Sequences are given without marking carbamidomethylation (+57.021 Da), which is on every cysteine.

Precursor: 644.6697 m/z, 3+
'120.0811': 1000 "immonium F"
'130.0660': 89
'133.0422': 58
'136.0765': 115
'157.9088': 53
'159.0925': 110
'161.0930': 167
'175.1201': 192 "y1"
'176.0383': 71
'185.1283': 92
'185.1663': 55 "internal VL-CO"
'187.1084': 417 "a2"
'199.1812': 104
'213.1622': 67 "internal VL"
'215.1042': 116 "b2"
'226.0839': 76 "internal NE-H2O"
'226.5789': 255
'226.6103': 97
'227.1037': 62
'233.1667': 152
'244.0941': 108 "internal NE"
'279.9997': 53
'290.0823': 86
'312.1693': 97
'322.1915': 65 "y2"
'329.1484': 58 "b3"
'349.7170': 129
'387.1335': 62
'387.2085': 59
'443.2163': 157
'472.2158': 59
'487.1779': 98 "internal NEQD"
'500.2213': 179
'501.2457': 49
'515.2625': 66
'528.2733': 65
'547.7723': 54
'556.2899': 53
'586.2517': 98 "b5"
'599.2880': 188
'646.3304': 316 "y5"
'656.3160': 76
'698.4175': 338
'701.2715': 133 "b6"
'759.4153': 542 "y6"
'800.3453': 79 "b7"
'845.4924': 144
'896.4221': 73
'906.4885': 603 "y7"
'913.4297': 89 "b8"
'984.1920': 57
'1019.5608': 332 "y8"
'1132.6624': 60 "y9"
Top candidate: DVNEQDVLLFID[-18.0106]NIFR
Confidence in the match: very likely
Lower-ranked matches: none close
PTMs: dehydration on D12
Theoretical neutral mass: 1930.9789 Da
Precursor error: +4.3 ppm
Share of listed intensity explained: 56%
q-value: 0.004
Species: Arabidopsis thaliana
Order taken from the database: D1-V2, E4-Q5, D12-I14

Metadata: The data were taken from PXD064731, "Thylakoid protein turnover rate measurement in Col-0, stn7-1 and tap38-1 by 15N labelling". The specimen is from Arabidopsis thaliana. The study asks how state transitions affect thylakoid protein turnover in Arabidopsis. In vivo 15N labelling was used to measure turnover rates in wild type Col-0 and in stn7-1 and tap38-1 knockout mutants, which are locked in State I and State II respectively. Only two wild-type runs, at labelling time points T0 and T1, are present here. Experimental condition: strain: Col-0; genotype: wild type; treatment: 15N metabolic labelling. Digestion was done with trypsin. Fragment spectra were generated by HCD and measured on Orbitrap Exploris 240.